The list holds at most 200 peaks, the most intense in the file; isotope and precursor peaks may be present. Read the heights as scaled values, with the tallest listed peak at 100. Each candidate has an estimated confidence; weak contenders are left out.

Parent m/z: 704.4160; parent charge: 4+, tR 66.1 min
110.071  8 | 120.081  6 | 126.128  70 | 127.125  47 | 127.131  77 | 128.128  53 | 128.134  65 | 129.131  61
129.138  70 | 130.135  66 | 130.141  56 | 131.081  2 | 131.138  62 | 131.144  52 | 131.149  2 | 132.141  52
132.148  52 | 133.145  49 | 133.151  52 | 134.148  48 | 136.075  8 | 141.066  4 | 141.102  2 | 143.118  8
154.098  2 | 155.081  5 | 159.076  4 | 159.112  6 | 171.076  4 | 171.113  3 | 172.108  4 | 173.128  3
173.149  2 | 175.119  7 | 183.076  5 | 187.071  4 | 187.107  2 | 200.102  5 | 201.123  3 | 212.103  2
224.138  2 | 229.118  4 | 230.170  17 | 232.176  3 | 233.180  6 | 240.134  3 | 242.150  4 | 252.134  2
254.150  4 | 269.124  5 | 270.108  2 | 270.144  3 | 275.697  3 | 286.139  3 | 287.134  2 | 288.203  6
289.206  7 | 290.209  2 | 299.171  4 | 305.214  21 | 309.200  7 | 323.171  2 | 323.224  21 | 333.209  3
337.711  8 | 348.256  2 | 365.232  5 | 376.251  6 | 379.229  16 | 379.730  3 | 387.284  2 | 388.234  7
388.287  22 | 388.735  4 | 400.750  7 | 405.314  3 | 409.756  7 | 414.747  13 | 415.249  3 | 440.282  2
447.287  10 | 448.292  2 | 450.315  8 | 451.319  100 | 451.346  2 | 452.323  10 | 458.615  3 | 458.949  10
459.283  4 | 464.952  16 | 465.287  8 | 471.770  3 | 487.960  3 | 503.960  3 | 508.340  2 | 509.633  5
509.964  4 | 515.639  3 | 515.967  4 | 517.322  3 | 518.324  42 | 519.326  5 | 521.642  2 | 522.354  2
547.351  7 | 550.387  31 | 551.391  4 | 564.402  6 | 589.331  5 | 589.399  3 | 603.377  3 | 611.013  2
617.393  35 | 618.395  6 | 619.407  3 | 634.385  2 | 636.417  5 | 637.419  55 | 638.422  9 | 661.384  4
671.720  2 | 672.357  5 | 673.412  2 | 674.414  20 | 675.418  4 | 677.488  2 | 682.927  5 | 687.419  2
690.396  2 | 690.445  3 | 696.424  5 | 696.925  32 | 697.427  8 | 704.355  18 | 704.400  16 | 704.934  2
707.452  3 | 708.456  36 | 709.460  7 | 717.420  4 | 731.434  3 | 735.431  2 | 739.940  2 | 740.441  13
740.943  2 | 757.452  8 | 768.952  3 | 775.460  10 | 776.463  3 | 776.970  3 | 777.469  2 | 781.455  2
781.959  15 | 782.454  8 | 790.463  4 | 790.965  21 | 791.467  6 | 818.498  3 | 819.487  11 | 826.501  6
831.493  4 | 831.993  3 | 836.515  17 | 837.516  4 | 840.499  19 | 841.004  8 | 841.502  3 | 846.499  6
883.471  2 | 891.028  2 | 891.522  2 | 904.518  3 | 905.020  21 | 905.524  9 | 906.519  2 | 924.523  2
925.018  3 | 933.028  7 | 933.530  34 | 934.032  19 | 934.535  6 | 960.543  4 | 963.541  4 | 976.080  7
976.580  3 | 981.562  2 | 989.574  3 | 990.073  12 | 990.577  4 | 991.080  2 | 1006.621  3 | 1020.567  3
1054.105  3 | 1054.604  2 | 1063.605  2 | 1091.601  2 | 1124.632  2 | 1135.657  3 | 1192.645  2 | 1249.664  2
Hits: {"(tmtpro)-AAAVGTANK(tmtpro)STVEGIQASVK(tmtpro)": 0.99}
Modifications: a TMTpro tag on the N-terminus, a TMTpro tag on K9 and a TMTpro tag on K20 | Chemical formula: C104[13C]21H215N27[15N]6O38 | Monoisotopic mass: 2813.6432 Da | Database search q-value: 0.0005 | Protein: Vinculin (VCL, P18206) | Precursor neutral mass: 2813.635 Da | Stretches of unproven order: none
Labelled peaks: 126.128 tag reporter; 127.125 tag reporter; 127.131 tag reporter; 128.128 tag reporter; 128.134 tag reporter; 129.131 tag reporter; 129.138 tag reporter; 130.135 tag reporter; 130.141 tag reporter; 131.081 int. GT-CO; 131.138 tag reporter; 131.144 tag reporter; 131.149 tag reporter; 132.141 tag reporter; 132.148 tag reporter; 133.145 tag reporter; 133.151 tag reporter; 134.148 tag reporter; 141.066 int. GT-H2O; 143.118 int. AV-CO; 159.076 int. GT; 159.112 int. SV-CO; 171.113 int. AV; 172.108 int. QA-CO; 173.128 int. TV-CO; 187.071 int. EG; 187.107 int. SV; 200.102 int. QA; 201.123 int. TV; 229.118 int. VE; 242.150 int. IQ; 269.124 int. TAN-H2O; 275.697 y2++; 286.139 int. VEG; 287.134 int. TAN; 299.171 int. GIQ; 305.214 whole tag; 348.256 a1; 376.251 b1; 409.756 y5-H2O++; 447.287 b2; 448.292 b2 isotope; 451.319 y1; 452.323 y1 isotope; 518.324 b3; 519.326 b3 isotope; 547.351 int. NK(tmtpro); 550.387 y2; 551.391 y2 isotope; 589.399 a4; 617.393 b4; 618.395 b4 isotope; 619.407 y3-H2O; 634.385 int. NK(tmtpro)S; 637.419 y3; 638.422 y3 isotope; 674.414 b5; 675.418 b5 isotope; 690.445 y4-H2O; 696.925 b9++; 697.427 b9++ isotope; 708.456 y4; 709.460 y4 isotope; 731.434 b10-H2O++; 735.431 int. NK(tmtpro)ST; 740.441 b10++; 740.943 b10++ isotope; 757.452 b6-H2O; 775.460 b6; 776.463 b6 isotope; 777.469 b6 2nd isotope; 781.959 b11-H2O++; 782.454 b11-H2O++ isotope; 790.965 b11++; 791.467 b11++ isotope; 818.498 y5-H2O; 819.487 y5-NH3; 831.493 b12-H2O++; 831.993 b12-H2O++ isotope; 836.515 y5; 837.516 y5 isotope; 840.499 b12++; 841.004 b12++ isotope; 841.502 b12++ 2nd isotope; 846.499 b7; 905.020 b13++; 905.524 b13++ isotope; 924.523 b14-H2O++; 925.018 b14-NH3++; 933.530 b14++; 934.032 b14++ isotope; 934.535 b14++ 2nd isotope; 960.543 b8; 976.080 y13-H2O++; 976.580 y13-H2O++ isotope; 981.562 b15-NH3++; 990.073 b15++; 990.577 b15++ isotope; 991.080 b15++ 2nd isotope; 1006.621 y7; 1054.105 b16++; 1054.604 b16++ isotope; 1124.632 b18-NH3++; 1135.657 y8

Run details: The sample analysed here came from Homo sapiens. Protease: trypsin. Setup: Orbitrap Exploris 480, HCD.